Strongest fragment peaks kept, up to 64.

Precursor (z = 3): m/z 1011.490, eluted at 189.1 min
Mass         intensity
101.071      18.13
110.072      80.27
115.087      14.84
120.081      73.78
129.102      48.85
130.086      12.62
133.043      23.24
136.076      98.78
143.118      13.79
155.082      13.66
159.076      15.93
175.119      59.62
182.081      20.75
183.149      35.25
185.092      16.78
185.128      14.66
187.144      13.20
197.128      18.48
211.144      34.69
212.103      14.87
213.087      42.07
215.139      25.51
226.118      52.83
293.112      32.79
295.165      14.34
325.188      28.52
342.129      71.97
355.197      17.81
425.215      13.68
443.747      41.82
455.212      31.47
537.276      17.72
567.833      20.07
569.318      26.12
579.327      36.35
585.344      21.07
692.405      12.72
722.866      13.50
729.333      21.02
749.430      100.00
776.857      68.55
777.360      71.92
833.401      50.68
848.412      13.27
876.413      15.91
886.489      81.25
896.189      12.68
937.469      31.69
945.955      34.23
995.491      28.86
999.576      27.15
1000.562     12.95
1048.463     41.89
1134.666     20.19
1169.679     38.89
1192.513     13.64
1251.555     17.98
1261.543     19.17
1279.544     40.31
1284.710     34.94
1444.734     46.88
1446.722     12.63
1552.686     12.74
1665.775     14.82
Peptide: GRQAGVC(cam)FGDSGSPLVC(cam)N(deam)GLIHGIASFVR
Chance of being right: 90%
Modifications: carbamidomethylation on C7, carbamidomethylation on C17 and deamidation on N18 | Chemical formula: C130H206N40O40S2 | Theoretical neutral mass: 3031.4756 Da | Backbone bonds with an ion: 14 of 28 | Protein match: Neutrophil elastase (ELANE, P08246) | Protein positions: 192-220 | Species: Homo sapiens | Measured neutral mass: 3031.448 Da | Stretches of unproven order: G1-V6, C7-F8, G9-D10, S11-G12, P14-V16, G19-L20, A25-V28
Ions assigned:
749.43  y7
886.49  y8
110.07  H immonium
120.08  F immonium
175.12  y1
1444.73  y13
1048.46  b10
443.75  y8 2+
1279.54  b13
1169.68  y11
579.33  y5
183.15  internal PL-CO
1284.71  y12
211.14  internal PL
999.58  y9
569.32  b6
133.04  C(cam) immonium
585.34  y11 2+
1261.54  b13-H2O
101.07  Q immonium
1251.56  a13
355.20  internal GSPL
185.09  internal SP
159.08  internal AS
876.41  b8
185.13  internal IA
1192.51  b12
722.87  y13 2+
692.41  y6

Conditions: The sample was sourced from Homo sapiens. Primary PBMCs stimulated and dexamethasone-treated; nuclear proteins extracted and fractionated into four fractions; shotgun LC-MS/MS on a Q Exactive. Recorded for this sample: material: peripheral blood mononuclear cells; treatment: inflammatory stimulation plus dexamethasone; extract: nuclear proteins; method: Q Exactive LC-MS/MS. Digestion enzyme: trypsin. Fragmentation technique: HCD.